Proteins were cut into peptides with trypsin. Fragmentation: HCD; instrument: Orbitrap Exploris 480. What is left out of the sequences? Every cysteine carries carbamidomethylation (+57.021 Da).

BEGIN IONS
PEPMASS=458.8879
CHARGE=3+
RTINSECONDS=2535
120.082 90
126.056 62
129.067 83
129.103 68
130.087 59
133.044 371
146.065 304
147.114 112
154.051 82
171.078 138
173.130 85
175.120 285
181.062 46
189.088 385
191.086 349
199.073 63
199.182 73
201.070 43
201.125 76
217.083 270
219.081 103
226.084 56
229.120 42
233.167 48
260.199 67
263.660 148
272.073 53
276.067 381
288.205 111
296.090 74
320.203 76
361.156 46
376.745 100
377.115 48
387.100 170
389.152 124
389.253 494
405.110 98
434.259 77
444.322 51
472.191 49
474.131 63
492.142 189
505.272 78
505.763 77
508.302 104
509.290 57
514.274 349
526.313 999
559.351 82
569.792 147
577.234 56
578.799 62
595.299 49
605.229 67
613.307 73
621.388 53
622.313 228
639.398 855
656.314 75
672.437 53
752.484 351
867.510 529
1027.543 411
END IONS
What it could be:
  MSECDILHTLR - high, 99%
Modifications: only the fixed ones
Molecular formula: C56H95N17O19S2
Calculated monoisotopic mass: 1373.6432 Da
Error: -0.9 ppm
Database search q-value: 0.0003
Cleavage: one end was not made by the enzyme
Residues the ladder does not order: none
Fragment annotation:
C(cam) immonium: 133.044
y1: 175.120
internal SE-CO: 189.088
a2: 191.086
internal SE-H2O: 199.073
b2-H2O: 201.070
internal DI-CO: 201.125
internal SE: 217.083
b2: 219.081
internal DI: 229.120
y4²⁺: 263.660
internal CD: 276.067
y2: 288.205
y5²⁺: 320.203
y6²⁺: 376.745
internal SEC: 377.115
internal ECD-H2O: 387.100
internal CDI: 389.152
y3: 389.253
internal ECD: 405.110
y7²⁺: 434.259
internal SECD: 492.142
y8-H2O²⁺: 505.272
y8-NH3²⁺: 505.763
y4-H2O: 508.302
y4-NH3: 509.290
y8²⁺: 514.274
y4: 526.313
y9-H2O²⁺: 569.792
y9²⁺: 578.799
y10-H2O²⁺: 613.307
y5-H2O: 621.388
y10²⁺: 622.313
y5: 639.398
y6: 752.484
y7: 867.510
y8: 1027.543